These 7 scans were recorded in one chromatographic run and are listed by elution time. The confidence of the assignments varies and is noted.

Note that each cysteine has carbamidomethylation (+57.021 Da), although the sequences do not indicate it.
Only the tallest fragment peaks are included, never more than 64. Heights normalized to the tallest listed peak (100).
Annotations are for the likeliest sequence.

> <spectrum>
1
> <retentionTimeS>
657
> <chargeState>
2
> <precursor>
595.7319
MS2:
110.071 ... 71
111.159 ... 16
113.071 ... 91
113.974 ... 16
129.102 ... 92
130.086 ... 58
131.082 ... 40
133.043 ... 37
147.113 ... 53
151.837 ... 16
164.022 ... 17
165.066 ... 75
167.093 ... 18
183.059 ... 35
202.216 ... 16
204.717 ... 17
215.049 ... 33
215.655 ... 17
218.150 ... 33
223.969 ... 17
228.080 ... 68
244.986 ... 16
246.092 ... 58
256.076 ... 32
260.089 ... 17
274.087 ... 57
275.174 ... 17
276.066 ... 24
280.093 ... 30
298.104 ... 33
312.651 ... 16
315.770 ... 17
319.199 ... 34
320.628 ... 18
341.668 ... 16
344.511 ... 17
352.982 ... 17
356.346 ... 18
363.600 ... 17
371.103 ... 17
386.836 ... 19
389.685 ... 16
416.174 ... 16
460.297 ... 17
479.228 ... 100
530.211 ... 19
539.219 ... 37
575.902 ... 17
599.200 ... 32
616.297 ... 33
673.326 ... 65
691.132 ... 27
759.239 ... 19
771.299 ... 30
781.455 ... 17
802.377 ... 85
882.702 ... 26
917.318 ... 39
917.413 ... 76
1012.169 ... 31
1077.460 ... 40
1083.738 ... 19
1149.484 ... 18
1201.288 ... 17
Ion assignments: {"y1": 147.113, "y2": 218.150, "y3": 319.199, "y4": 479.228, "y5": 616.297, "y9^2": 539.219, "b2": 274.087, "y1-18": 129.102, "y1-17": 130.086, "y9-18^2": 530.211, "b2-18": 256.076, "b3-18": 371.103, "a2": 246.092, "immonium H": 110.071, "immonium C(cam)": 133.043}
Possible identities: {"[Acetyl]-ACDEGHCTAK": "very high, 99%"}
PTMs: acetylation on the N-terminus | Explained intensity: 34% | Taxon: Homo sapiens

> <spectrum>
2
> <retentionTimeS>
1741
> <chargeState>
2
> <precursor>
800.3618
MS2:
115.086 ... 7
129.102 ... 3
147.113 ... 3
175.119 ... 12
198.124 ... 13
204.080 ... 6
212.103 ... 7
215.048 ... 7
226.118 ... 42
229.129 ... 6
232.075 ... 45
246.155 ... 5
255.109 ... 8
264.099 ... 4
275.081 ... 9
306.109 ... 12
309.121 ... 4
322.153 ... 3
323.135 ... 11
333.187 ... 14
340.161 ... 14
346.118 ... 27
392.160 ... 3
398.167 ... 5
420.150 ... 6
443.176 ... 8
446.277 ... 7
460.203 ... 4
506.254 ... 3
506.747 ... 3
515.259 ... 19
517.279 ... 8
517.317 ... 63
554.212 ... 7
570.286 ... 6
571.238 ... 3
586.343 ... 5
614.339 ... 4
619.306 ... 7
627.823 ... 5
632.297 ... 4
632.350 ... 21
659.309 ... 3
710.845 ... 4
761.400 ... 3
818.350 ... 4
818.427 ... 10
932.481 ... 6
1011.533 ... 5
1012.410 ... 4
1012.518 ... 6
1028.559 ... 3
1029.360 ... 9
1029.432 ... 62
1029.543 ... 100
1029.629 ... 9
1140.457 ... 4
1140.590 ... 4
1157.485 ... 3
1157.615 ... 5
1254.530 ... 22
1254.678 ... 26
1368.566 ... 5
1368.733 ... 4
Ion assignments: {"y1": 175.119, "y2": 246.155, "y3": 333.187, "y4": 446.277, "y5": 517.317, "y6": 632.350, "y10^2": 515.259, "y12^2": 627.823, "b2": 232.075, "b3": 346.118, "b4": 443.176, "b5": 571.238, "y2-17": 229.129, "y6-18": 614.339, "y10-18^2": 506.254, "y10-17^2": 506.747, "y11-18^2": 570.286, "y12-17^2": 619.306, "b5-17": 554.212, "a2": 204.080, "internal NPQ": 340.161, "internal PNGE": 398.167}
Possible identities: {"ACNPQPNGEN[Deamidated]AISAR": "high, 95%"}
PTMs: deamidation on N10 | Explained intensity: 39% | Taxon: Homo sapiens

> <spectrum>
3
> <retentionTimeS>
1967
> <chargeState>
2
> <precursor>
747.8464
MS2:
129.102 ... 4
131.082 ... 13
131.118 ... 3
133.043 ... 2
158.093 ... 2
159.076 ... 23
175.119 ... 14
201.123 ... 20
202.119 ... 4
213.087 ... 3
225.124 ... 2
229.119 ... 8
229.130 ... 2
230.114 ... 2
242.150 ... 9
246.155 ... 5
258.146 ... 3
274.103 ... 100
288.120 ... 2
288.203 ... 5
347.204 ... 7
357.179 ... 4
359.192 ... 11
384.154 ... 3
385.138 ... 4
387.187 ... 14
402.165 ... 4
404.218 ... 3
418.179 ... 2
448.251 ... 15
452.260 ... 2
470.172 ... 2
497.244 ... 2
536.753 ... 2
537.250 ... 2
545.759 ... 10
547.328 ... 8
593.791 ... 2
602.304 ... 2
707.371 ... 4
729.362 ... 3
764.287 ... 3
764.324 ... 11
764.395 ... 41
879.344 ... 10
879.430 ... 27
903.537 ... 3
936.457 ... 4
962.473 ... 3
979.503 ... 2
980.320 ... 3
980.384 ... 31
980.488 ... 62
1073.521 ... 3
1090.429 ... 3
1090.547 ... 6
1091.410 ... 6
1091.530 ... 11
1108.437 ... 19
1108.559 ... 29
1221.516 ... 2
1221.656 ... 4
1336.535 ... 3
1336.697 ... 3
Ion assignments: {"y1": 175.119, "y2": 246.155, "y3": 347.204, "y4": 448.251, "b2": 159.076, "b3": 274.103, "b4": 387.187, "y1-17": 158.093, "y2-17": 229.130, "a2": 131.082, "a4": 359.192, "internal DLQ": 357.179, "internal QTN[Deamidated]G": 402.165, "internal GCVT": 418.179, "immonium C(cam)": 133.043}
Possible identities: {"SADLQTN[Deamidated]GCVTTAR": "high, 95%"}
PTMs: deamidation on N7 | Explained intensity: 35% | Taxon: Homo sapiens

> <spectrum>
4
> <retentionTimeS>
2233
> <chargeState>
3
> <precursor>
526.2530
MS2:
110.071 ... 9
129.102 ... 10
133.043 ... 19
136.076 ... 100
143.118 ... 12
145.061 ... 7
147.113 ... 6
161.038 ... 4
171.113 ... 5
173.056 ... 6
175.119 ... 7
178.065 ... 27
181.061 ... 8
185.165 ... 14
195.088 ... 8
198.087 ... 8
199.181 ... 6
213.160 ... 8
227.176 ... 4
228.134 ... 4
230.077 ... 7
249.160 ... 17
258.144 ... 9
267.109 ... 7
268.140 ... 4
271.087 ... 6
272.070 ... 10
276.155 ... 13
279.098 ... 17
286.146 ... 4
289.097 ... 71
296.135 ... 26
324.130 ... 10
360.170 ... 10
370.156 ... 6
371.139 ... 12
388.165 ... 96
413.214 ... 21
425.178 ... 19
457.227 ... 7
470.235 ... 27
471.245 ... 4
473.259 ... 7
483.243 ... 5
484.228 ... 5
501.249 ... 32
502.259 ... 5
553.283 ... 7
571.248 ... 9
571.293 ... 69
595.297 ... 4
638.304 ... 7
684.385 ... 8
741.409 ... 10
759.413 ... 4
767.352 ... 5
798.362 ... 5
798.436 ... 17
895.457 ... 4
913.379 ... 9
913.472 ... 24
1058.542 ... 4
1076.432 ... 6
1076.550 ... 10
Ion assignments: {"y1": 147.113, "y2": 276.155, "y3": 413.214, "y4": 470.235, "y5^2": 286.146, "y9^2": 457.227, "y11^2": 595.297, "b2": 289.097, "b3": 388.165, "b4": 501.249, "y1-18": 129.102, "y2-18": 258.144, "b2-18": 271.087, "b2-17": 272.070, "b3-18": 370.156, "b3-17": 371.139, "b4-18": 483.243, "b4-17": 484.228, "a1": 133.043, "a3": 360.170, "internal GI-28": 143.118, "internal N[Deamidated]G-28": 145.061, "internal GI": 171.113, "internal N[Deamidated]G": 173.056, "internal VI-28": 185.165, "internal GH": 195.088, "internal VI": 213.160, "internal QV": 228.134, "internal N[Deamidated]GG": 230.077, "internal HE": 267.109, "internal YN[Deamidated]": 279.098, "internal TGH": 296.135, "internal GHE": 324.130, "internal TGHE": 425.178, "immonium H": 110.071, "immonium Y": 136.076}
Possible identities: {"CQVIYN[Deamidated]GGITGHEK": "very high, 99%"}
PTMs: deamidation on N6 | Explained intensity: 68% | Taxon: Homo sapiens

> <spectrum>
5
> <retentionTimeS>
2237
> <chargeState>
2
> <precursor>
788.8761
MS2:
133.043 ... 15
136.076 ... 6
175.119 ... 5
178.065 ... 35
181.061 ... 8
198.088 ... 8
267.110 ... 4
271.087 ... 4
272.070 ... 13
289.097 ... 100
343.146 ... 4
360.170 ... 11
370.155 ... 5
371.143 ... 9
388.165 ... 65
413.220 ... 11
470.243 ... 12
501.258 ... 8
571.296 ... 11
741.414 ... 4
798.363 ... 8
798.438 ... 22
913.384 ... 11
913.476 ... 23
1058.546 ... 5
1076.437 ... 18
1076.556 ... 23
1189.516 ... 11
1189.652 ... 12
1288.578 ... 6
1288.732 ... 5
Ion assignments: {"y3": 413.220, "y4": 470.243, "y5": 571.296, "b2": 289.097, "b3": 388.165, "b4": 501.258, "b2-18": 271.087, "b2-17": 272.070, "b3-18": 370.155, "b3-17": 371.143, "a1": 133.043, "a3": 360.170, "internal HE": 267.110, "immonium Y": 136.076}
Possible identities: {"CQVIYN[Deamidated]GGITGHEK": "high, 90%"}
PTMs: deamidation on N6 | Explained intensity: 57% | Taxon: Homo sapiens

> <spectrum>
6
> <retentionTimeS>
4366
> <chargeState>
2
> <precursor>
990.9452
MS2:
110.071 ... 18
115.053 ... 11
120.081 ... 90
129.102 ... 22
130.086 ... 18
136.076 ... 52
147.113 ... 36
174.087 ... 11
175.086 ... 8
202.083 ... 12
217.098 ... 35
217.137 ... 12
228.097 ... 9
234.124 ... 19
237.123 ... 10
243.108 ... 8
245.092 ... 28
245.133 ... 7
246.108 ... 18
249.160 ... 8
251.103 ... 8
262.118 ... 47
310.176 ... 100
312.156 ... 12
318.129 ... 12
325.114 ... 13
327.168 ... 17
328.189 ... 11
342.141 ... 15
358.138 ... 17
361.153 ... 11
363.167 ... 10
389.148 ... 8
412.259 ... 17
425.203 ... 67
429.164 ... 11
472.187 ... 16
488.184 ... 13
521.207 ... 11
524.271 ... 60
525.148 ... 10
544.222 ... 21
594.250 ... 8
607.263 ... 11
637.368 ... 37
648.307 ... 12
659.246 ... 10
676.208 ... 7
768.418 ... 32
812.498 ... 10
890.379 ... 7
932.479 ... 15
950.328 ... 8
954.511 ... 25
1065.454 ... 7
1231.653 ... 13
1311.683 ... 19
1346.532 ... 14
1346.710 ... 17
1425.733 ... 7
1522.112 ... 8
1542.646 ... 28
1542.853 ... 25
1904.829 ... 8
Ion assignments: {"y1": 147.113, "y2": 310.176, "y3": 425.203, "y4": 524.271, "b2": 262.118, "y1-18": 129.102, "y1-17": 130.086, "b2-17": 245.092, "b4-17": 389.148, "a2": 234.124, "internal NS-28": 174.087, "internal NS": 202.083, "internal MI-28": 217.137, "internal SGT-18": 228.097, "internal MI": 245.133, "internal SGT": 246.108, "internal WM": 318.129, "internal IVD": 328.189, "internal NN[Deamidated]Q": 358.138, "immonium F": 120.081, "immonium Y": 136.076}
Possible identities: {"FNSGTYNN[Deamidated]QWMIVDYK": "low, 40%", "FNSGTYN[Deamidated]NQWMIVDYK": "very low, 30%", "FNSGTYNNQ[Deamidated]WMIVDYK": "very low, 20%"}
Positional isomers that this scan does not fully resolve.
Taxon: Homo sapiens

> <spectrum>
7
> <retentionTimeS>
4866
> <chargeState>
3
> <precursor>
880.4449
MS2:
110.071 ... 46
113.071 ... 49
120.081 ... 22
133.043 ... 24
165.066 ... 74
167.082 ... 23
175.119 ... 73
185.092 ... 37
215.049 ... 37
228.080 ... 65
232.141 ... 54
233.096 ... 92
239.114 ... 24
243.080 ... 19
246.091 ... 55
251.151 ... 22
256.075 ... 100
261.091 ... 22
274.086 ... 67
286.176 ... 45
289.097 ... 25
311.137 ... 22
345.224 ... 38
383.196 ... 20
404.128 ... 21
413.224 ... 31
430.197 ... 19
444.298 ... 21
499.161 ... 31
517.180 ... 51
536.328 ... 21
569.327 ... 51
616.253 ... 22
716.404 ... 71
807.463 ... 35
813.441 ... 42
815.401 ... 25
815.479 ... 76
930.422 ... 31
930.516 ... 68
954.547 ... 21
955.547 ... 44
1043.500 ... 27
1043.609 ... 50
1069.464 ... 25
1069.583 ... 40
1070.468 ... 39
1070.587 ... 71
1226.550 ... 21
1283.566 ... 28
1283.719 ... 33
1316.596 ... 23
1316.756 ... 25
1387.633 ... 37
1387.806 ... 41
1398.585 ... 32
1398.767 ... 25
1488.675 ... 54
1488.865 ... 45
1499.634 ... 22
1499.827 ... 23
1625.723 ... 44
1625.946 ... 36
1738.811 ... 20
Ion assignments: {"y1": 175.119, "y3": 413.224, "y5": 569.327, "b2": 274.086, "b4": 517.180, "b2-18": 256.075, "b4-18": 499.161, "a2": 246.091, "internal VSV": 286.176, "internal QDVS": 430.197, "immonium H": 110.071, "immonium F": 120.081, "immonium C(cam)": 133.043}
Possible identities: {"[Acetyl]-ACQDVSVVIHTACIIDVFGVTHR": "low, 60%"}

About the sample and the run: Taxon: Homo sapiens. Experimental condition: clinical group: histologically normal; time: adult; material: adrenal gland; extract: SDS-PAGE gel protein fractionation; method: gel fractionation, LTQ Orbitrap Elite; fraction: 16. Proteolysis was carried out with trypsin. Fragmentation type: HCD.